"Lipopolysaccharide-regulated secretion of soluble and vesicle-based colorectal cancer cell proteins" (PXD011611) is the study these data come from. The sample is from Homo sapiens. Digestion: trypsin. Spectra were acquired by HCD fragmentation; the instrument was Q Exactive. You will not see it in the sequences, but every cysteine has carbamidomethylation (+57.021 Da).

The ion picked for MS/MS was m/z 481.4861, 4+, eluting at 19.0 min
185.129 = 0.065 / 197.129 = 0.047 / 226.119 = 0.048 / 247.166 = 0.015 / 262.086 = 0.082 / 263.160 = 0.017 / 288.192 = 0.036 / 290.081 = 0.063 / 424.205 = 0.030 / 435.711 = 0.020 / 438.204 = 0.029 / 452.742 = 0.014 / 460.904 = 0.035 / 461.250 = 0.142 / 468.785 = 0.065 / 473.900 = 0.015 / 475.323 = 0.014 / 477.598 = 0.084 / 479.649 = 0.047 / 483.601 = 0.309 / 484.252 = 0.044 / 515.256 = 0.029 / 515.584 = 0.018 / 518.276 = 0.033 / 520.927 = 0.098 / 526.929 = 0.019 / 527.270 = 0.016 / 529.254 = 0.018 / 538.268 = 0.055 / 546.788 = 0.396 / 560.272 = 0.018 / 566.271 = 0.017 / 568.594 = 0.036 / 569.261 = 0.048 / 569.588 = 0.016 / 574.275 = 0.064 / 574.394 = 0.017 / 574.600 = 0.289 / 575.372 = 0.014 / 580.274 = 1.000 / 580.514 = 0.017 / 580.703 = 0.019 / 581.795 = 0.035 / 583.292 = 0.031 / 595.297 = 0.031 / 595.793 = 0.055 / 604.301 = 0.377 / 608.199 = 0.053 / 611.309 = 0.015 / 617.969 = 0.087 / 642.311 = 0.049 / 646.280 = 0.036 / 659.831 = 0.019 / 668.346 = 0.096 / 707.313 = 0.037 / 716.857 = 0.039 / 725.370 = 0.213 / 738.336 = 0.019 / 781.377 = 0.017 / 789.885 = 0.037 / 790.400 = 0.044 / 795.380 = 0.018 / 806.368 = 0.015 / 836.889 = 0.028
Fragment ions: 580.274 = y14^3; 546.788 = y9^2; 604.301 = y10^2; 725.370 = y12^2; 461.250 = y7^2; 668.346 = y11^2; 617.969 = y15^3; 262.086 = int CE-28; 185.129 = b2; 290.081 = int CE; 538.268 = y9-17^2; 716.857 = y12-17^2; 789.885 = y13^2; 518.276 = y8^2; 595.297 = y10-18^2; 526.929 = y13^3; 659.831 = y11-17^2; 781.377 = y13-17^2; 452.742 = y7-17^2
Sequence: AICENKN[+0.9840]GNPHRENLR, probability 99%
Precursor error: -1.2 ppm; Matched intensity: 58%; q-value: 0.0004; Protein match: Angiogenin (ANG, P03950); Protein positions: 79-94; Measured neutral mass: 1921.915 Da; Order taken from the database: P10-R16